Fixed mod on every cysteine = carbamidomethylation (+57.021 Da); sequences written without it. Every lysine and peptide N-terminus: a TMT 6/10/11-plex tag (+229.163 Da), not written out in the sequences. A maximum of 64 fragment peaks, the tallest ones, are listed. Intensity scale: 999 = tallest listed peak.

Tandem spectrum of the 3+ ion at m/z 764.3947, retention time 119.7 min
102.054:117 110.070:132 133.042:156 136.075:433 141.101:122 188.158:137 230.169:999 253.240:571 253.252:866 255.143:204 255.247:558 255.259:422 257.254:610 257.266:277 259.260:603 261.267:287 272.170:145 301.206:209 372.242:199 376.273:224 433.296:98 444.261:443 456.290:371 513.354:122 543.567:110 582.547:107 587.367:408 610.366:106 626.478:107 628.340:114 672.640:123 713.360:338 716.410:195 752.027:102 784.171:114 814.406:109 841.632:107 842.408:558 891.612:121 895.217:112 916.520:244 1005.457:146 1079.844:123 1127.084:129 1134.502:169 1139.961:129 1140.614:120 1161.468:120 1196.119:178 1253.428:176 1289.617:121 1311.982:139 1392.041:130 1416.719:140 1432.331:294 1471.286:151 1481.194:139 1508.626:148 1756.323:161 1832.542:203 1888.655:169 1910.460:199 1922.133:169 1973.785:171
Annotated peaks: y1 376.27; y3 587.37; y4 716.41; b2 444.26; b5 713.36; b6 842.41; b7 1005.46; b8 1134.50; a6 814.41; E immonium 102.05; Y immonium 136.08; whole tag 230.17
Sequences that fit: {"VDPGDEYEGATVIEPNK": "secure"}
Modifications: only the fixed ones
Monoisotopic mass: 2290.1735 Da
Share of listed intensity explained: 28%
Bond coverage: 8 of 16
Organism: Mytilus galloprovincialis
Measured neutral mass: 2290.162 Da
Order taken from the database: V1-D2, P3-D5, G9-I13, P15-N16

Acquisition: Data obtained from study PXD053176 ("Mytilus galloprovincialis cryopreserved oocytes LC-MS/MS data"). This one is from Mytilus galloprovincialis. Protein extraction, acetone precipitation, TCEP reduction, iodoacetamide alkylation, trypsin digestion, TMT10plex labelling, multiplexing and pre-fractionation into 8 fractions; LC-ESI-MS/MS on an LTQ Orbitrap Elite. Sample conditions: material: oocytes; multiplexed conditions: seawater control, DMSO 1.5 M, ethylene glycol 1.5 M, each cryoprotectant with flash freezing or monitored slow freezing; fraction: 1. enzyme=trypsin. Measurements were performed with LTQ Orbitrap Elite as the instrument.